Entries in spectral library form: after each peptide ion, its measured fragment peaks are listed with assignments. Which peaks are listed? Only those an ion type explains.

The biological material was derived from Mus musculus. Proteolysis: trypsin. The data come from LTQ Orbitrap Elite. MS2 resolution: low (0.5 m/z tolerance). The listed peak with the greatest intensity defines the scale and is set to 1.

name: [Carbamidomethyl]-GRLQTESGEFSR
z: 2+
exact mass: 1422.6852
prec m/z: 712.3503
M/Z, Abund, ion
254.23, 0.12, b2-NH3
409.13, 0.34, y3
655.44, 0.17, y11^2
682.33, 0.67, y6
683.28, 0.18, y6+i
703.59, 1.00, prec-H2O^2
742.38, 0.34, b6
793.33, 0.10, y7-H2O
811.38, 0.23, y7
912.60, 0.25, y8
1015.69, 0.50, b9
1016.49, 0.24, b9+i
1023.43, 0.11, y9-NH3
1040.62, 0.13, y9
1153.58, 0.28, y10
1154.57, 0.18, y10+i
Confidence in the match: 85%